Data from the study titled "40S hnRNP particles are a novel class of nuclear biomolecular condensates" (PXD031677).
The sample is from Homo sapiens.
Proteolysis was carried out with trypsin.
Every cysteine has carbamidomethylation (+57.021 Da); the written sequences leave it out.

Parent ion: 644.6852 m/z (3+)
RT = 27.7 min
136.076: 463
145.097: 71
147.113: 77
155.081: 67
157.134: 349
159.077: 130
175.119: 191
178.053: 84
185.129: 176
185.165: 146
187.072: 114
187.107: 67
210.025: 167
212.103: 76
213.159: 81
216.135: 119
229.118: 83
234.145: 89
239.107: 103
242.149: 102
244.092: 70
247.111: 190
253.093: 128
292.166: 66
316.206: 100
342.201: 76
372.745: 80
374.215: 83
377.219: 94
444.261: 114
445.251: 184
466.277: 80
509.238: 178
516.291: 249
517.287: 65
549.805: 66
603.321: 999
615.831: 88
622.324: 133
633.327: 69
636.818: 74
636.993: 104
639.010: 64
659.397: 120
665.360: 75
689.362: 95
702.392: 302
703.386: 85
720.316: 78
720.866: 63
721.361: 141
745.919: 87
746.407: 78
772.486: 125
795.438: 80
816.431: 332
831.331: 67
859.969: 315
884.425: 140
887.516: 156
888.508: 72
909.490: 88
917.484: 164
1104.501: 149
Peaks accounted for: y6 603.32 | y8 816.43 | y7 702.39 | y5 516.29 | y1 175.12 | y4 445.25 | y9 917.48 | b7 887.52 | b6 772.49 | b5 659.40 | b7²⁺ 444.26 | b10²⁺ 615.83 | y3 374.22 | int. ILD 342.20 | b11²⁺ 665.36 | b9-H2O²⁺ 549.81 | prec-NH3³⁺ 639.01
Assignment: KRNFILDQTNVSAAAQR - 99%
Molecular formula: C82H138N28O26
Precursor error: +0.0 ppm
Source protein: Heterogeneous nuclear ribonucleoprotein U (HNRNPU, Q00839)
Residues: 574-590
Stretches of unproven order: K1-I5, A15-Q16